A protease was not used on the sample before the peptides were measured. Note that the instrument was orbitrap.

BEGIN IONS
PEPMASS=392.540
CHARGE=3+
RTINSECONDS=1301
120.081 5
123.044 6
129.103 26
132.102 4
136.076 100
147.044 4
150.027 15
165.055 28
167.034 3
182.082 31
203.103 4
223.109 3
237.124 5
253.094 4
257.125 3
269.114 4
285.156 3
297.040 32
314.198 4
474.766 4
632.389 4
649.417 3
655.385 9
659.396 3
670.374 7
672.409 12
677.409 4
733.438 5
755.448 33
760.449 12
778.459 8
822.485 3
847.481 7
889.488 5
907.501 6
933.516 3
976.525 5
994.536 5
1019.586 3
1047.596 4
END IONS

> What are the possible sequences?
KRKTYTESY
Posterior probability: 99%

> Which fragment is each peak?
182.082 = y1 +Y, 269.114 = y2 +S, 677.409 = b5, 778.459 = b6 +T, 907.501 = b7 +E, 994.536 = b8 +S, 659.396 = b5-H2O, 760.449 = b6-H2O, 889.488 = b7-H2O, 976.525 = b8-H2O, 649.417 = a5, 136.076 = imm. Y